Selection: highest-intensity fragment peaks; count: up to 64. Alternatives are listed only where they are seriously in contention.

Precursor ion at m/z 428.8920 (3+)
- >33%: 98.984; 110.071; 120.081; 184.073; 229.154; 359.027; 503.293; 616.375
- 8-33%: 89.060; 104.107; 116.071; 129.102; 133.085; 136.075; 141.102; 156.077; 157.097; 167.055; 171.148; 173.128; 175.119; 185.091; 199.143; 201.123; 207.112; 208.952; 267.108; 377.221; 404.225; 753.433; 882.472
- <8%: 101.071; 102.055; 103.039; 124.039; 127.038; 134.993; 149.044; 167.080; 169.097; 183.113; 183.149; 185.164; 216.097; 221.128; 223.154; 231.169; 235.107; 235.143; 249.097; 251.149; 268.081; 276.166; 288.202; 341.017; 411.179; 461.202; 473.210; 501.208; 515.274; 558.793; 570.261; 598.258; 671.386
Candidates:
1) APSFEHLVQTR 99%
PTMs: none
Calculated monoisotopic mass: 1283.6622 Da
Matched intensity: 31%
Neutral mass: 1283.654 Da
Annotated peaks:
ion	m/z
y1	175.119
y2	276.166
y3	404.225
y4	503.293
y5	616.375
y6	753.433
y6++	377.221
y7	882.472
y8++	515.274
y9++	558.793
b2	169.097
a2	141.102
internal PSFE	461.202
internal SFEH	501.208
internal PSFEH	598.258
imm Q	101.071
imm E	102.055
imm H	110.071
imm F	120.081

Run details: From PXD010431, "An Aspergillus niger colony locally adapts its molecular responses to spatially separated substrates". The sample analysed here came from Aspergillus niger. Digestion was done with trypsin. The instrument in this experiment was Q Exactive.